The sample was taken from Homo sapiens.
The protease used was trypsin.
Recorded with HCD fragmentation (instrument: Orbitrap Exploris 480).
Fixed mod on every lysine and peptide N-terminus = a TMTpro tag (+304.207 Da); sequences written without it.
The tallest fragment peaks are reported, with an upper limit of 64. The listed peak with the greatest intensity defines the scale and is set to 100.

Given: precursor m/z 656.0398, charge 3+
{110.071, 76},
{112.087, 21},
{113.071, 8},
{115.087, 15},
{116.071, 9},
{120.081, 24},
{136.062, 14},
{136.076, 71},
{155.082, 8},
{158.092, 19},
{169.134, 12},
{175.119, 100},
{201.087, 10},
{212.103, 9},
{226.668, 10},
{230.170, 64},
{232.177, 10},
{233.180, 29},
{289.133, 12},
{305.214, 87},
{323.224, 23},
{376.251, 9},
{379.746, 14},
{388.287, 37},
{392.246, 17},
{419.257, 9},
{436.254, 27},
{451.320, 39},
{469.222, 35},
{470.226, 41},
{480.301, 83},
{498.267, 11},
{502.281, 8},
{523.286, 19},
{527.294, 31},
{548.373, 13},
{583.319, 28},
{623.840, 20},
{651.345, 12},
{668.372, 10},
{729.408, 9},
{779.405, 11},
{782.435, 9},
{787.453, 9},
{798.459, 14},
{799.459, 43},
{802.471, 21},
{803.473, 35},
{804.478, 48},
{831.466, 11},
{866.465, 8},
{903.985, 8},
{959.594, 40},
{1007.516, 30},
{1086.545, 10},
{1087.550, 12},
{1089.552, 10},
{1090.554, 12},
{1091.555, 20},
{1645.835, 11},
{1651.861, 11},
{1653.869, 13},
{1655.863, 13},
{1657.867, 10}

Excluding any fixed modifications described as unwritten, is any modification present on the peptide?
No modification to report.

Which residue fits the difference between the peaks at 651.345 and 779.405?
The gap amounts to 128.060; the matching residue is glutamine (Q) at residue mass 128.059.

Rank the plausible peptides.
SMQQLDPSPARK (99%)

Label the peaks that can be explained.
cleaved tag = 305.21, y_6++ = 480.30, y_6+ = 959.59, y_1+ = 451.32, b_6+ = 1007.52, imm(R-NH3) = 112.09, b_2+ = 523.29, b_1+ = 392.25, y_4-NH3++ = 379.75, b_7-NH3+ = 1087.55, b_3+ = 651.35, b_4+ = 779.41

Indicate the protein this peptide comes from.
Kinetochore-associated protein DSN1 homolog (DSN1, Q9H410), residues 324 to 335.